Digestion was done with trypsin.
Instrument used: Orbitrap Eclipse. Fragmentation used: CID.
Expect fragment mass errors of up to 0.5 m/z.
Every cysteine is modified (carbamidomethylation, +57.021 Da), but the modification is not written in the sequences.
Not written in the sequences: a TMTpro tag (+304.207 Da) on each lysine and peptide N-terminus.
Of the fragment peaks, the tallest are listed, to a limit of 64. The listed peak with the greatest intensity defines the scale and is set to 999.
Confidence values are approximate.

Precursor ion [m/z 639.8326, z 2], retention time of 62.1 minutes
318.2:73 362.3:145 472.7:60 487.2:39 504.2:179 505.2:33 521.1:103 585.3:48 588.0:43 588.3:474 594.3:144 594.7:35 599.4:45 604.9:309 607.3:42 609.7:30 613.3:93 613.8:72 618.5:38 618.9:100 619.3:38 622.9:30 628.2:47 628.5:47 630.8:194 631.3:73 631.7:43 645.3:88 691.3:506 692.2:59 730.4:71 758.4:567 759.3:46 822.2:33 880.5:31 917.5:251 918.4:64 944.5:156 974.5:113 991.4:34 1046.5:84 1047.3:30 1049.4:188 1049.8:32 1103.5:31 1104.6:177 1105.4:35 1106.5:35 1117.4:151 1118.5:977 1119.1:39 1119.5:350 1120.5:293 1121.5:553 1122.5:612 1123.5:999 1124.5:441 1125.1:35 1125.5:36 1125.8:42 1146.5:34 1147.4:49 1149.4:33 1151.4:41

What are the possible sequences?
GPEGIWCR
How sure: very high, 99%
Also possible: -

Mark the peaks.
758.4: b5, 691.3: y5, 588.3: b3, 917.5: y7, 630.8: p-H2O^2+, 504.2: y3-NH3, 1104.6: b7, 944.5: b6, 362.3: b1, 521.1: y3, 645.3: b4, 318.2: y2-NH3, 730.4: a5, 918.4: y7 13C, 692.2: y5 13C, 759.3: b5 13C, 1105.4: b7 13C, 505.2: y3-NH3 13C

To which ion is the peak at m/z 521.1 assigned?
m/z 521.1: y3, the last 3 residues (WCR), charge 1+.